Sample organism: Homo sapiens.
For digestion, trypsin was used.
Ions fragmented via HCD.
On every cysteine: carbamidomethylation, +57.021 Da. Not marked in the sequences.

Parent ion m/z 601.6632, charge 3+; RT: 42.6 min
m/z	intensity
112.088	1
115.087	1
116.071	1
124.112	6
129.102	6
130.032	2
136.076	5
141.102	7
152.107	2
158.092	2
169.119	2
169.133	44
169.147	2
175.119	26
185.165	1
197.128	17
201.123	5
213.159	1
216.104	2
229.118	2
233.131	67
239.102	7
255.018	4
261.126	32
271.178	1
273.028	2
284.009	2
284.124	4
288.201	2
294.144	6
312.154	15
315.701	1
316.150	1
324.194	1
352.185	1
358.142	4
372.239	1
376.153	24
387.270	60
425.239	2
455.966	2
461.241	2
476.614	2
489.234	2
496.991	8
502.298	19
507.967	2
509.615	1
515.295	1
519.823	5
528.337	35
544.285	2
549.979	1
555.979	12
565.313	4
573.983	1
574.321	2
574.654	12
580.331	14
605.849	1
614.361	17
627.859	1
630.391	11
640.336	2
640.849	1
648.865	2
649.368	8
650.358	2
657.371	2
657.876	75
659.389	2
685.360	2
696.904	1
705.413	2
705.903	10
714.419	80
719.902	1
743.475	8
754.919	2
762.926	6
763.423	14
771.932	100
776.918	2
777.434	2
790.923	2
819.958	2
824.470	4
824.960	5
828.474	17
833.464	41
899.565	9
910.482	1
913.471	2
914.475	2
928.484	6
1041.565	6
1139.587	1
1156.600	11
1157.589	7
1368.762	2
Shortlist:
1. M(ox)LDISGDRGVLKDVIR (99%)
Monoisotopic mass: 1801.9720 Da
Error: -2.4 ppm
Bonds covered: 13 of 15
From protein: Inactive peptidyl-prolyl cis-trans isomerase FKBP6 (FKBP6, O75344)
Residues: 29-44
Measured neutral mass: 1801.968 Da
Residues whose order the peaks leave open: G6-D7, G9-V10
Annotation:
mz,ion
112.088,immonium R-NH3
158.092,y1-NH3
175.119,y1
185.165,internal VL-CO
197.128,b2-CH4SO
201.123,internal IS
213.159,internal VL
229.118,internal LD
233.131,a2
261.126,b2
271.178,y2-NH3
288.201,y2
312.154,b3-CH4SO
315.701,y5^2+
316.150,internal DIS
358.142,b3-H2O
372.239,y6^2+
376.153,b3
387.270,y3
425.239,b4-CH4SO
461.241,a4
476.614,y13^3+
489.234,b4
502.298,y4
519.823,y9-NH3^2+
528.337,y9^2+
580.331,parent-CH4SO^3+
605.849,y11-NH3^2+
614.361,y11^2+
630.391,y5
649.368,y12-NH3^2+
657.876,y12^2+
705.413,y13-H2O^2+
705.903,y13-NH3^2+
714.419,y13^2+
743.475,y6
762.926,y14-H2O^2+
763.423,y14-NH3^2+
771.932,y14^2+
819.958,y15-NH3^2+
828.474,y15^2+
899.565,y8